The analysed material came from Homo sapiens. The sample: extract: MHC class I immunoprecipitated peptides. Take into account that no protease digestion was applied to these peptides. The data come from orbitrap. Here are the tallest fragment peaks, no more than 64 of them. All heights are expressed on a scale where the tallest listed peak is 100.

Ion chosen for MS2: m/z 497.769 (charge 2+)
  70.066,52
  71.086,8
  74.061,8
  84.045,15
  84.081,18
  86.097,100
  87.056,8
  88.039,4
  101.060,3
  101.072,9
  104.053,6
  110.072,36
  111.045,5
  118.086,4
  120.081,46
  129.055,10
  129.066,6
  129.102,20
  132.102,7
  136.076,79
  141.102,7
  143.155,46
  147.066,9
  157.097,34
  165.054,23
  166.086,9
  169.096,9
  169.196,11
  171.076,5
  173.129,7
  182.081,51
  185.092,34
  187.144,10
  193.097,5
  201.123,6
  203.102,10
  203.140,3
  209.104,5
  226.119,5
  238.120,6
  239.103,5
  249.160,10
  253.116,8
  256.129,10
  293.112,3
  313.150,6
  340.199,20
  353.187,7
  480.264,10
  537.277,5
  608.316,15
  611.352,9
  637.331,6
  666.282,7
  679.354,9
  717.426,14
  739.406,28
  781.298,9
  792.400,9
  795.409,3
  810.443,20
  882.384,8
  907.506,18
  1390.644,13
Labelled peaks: 70.066: immonium P, 74.061: immonium T, 86.097: immonium L/I, 101.072: internal AG-CO, 110.072: immonium H, 129.066: internal AG, 132.102: y1, 141.102: internal PA-CO, 157.097: a2, 169.096: internal PA, 185.092: b2, 203.140: y2, 209.104: internal HA, 226.119: internal PAG, 238.120: b3-H2O, 256.129: b3, 313.150: b4, 340.199: y3, 611.352: y6, 637.331: b8-H2O, 739.406: y8, 792.400: b9, 810.443: y9, 907.506: y10
Call: SPAGAGTLHAL
Chance of being right: 99%
Modified residues: none; Elemental formula: C43H71N13O14; Share of listed intensity explained: 45%; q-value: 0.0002; Order not fixed by the main ion series: G6-L8